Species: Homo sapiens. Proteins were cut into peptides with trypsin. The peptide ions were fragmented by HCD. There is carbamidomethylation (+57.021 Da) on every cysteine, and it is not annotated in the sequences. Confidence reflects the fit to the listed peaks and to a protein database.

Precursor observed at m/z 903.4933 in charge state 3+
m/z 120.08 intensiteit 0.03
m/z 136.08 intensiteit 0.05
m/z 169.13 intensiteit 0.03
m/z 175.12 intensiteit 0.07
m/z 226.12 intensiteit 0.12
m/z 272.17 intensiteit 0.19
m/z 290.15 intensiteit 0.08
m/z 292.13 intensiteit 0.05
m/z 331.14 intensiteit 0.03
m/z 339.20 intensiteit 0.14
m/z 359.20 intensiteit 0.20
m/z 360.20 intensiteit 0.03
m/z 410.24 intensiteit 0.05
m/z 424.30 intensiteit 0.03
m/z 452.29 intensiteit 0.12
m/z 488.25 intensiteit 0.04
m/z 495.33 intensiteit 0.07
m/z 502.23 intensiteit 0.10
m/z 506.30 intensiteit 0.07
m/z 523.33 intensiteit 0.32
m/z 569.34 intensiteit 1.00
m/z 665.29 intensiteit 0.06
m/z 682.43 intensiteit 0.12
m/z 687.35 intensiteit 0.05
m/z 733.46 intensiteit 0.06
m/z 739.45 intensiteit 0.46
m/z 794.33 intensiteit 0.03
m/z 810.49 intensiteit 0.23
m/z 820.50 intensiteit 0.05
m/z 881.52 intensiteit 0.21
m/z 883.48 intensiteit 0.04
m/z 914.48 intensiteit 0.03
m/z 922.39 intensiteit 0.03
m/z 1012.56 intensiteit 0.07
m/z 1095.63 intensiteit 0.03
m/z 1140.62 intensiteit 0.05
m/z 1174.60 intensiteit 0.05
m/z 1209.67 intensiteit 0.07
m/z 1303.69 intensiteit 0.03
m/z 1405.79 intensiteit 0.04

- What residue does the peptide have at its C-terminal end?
  Arginine (R).

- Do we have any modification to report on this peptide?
  No.

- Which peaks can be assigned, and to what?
  175.12 (y1+) | 272.17 (y2+) | 359.20 (y3+) | 569.34 (y5+) | 682.43 (y6+) | 739.45 (y7+) | 810.49 (y8+) | 881.52 (y9+) | 1012.56 (y10+) | 1140.62 (y11+) | 1303.69 (y12+) | 226.12 (b2+) | 339.20 (b3+) | 452.29 (b4+) | 523.33 (b5+) | 733.46 (b7+) | 820.50 (b8+) | 1095.63 (b10+) | 1209.67 (b11+) | 1405.79 (b13+) | 506.30 (b5-NH3+) | 424.30 (a4+) | 495.33 (a5+) | 292.13 (internal YQ) | 331.14 (internal QMA) | 488.25 (internal PVYQ) | 687.35 (internal PLSFQN) | 120.08 (imm. F) | 136.08 (imm. Y)

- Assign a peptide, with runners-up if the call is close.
  PQLLAPLSFQNPVYQMAAGLPLSPR [0.99]

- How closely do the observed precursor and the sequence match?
  Expected m/z 903.4913; deviation +2.2 ppm.

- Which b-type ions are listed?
  b2, b3, b4, b5, b7, b8, b10, b11 and b13.

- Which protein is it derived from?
  Disabled homolog 2-interacting protein (DAB2IP, Q5VWQ8), residues 820 to 844.